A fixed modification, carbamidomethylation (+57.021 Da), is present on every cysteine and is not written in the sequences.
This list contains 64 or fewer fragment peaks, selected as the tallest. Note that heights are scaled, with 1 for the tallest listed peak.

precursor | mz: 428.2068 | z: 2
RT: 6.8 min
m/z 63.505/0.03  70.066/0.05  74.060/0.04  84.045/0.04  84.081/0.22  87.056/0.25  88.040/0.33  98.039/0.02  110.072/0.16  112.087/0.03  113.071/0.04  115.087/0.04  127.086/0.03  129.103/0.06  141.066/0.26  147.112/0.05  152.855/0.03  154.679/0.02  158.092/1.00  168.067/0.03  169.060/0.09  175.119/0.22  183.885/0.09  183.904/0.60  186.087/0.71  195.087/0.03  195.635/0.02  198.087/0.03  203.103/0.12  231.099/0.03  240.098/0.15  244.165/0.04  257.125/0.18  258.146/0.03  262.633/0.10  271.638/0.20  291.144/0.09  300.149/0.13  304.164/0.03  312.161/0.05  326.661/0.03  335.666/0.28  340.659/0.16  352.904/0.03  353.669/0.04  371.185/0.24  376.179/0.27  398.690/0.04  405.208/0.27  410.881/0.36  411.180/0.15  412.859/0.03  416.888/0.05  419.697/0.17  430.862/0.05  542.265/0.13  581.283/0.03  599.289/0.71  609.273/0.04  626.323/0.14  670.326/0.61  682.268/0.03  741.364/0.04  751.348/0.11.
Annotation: y1 = 175.119, y2 = 304.164, y3 = 405.208, y4 = 542.265, y4++ = 271.638, y5 = 599.289, y5++ = 300.149, y6 = 670.326, y6++ = 335.666, y7 = 741.364, y7++ = 371.185, b2 = 186.087, b3 = 257.125, y4-H2O++ = 262.633, y5-H2O = 581.283, y5-H2O++ = 291.144, y6-H2O++ = 326.661, b2-NH3 = 169.060, b3-NH3 = 240.098, a1 = 87.056, a2 = 158.092, prec-NH3++ = 419.697, int. GH = 195.087, int. TE-CO = 203.103, int. TE = 231.099, Imm-T = 74.060, Imm-E-H2O = 84.045, Imm-H = 110.072, Imm-R-NH3 = 112.087
Candidates, best first:
- NAAGHTER | 0.99
Monoisotopic mass: 854.3995 Da
Precursor error: -0.5 ppm
Share of listed intensity explained: 63%
Precursor neutral mass: 854.399 Da
Residues whose order the peaks leave open: none

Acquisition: The material is from Homo sapiens. Recorded for this sample: material: high-grade serous ovarian tumour tissue; clinical group: high-grade serous ovarian cancer. The digestion used trypsin. The fragmentation method was HCD.